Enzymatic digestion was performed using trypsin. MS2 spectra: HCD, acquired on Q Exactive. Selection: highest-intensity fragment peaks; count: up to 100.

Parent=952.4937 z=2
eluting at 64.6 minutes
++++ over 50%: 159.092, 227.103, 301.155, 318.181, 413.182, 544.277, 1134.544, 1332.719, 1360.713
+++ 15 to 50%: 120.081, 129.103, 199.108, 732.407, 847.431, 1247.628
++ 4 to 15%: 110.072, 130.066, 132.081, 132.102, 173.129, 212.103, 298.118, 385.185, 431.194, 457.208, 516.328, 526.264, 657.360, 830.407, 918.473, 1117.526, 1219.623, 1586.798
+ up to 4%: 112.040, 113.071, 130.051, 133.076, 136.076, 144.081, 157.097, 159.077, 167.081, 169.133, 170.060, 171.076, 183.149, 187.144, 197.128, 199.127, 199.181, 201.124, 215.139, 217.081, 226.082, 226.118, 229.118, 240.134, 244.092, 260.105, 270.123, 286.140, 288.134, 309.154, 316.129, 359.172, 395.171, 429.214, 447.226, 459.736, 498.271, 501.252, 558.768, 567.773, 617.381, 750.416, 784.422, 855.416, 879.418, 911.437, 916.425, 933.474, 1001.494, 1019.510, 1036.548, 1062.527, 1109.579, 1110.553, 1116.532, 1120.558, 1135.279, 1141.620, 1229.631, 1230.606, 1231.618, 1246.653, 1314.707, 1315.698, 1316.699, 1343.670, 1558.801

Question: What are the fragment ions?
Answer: 132.102 (y1 +L), 318.181 (y2 +W), 447.226 (y3 +E), 544.277 (y4 +P), 657.360 (y5 +I), 516.328 (b4), 617.381 (b5 +T), 732.407 (b6 +D), 847.431 (b7 +D), 918.473 (b8 +A), 459.736 (b8^2), 1019.510 (b9 +T), 1134.544 (b10 +D), 567.773 (b10^2), 1247.628 (b11 +L), 1360.713 (b12 +I), 1586.798 (b14 +PE), 429.214 (y3-H2O), 526.264 (y4-H2O), 830.407 (b7-NH3), 1001.494 (b9-H2O), 501.252 (b9-H2O^2), 1116.532 (b10-H2O), 1117.526 (b10-NH3), 558.768 (b10-H2O^2), 1229.631 (b11-H2O), 1230.606 (b11-NH3), 1343.670 (b12-NH3), 1332.719 (a12), 1558.801 (a14), 187.144 (int. IT-CO), 197.128 (int. IT-H2O), 199.108 (int. PE-CO), 201.124 (int. DL-CO), 215.139 (int. IT), 217.081 (int. TD), 227.103 (int. PE), 229.118 (int. DL), 288.134 (int. EW-CO), 298.118 (int. EW-H2O), 316.129 (int. EW), 395.171 (int. PEW-H2O), 413.182 (int. PEW), 120.081 (imm(F)), 159.092 (imm(W)), 1231.618 (b11-NH3 13C)

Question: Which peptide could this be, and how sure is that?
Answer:
* RVFITDDATDLIPEWL, probability 99%

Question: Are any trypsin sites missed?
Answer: n = 1; after R1.

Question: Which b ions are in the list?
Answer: b4, b5, b6, b7, b8, b9, b10, b11, b12 and b14.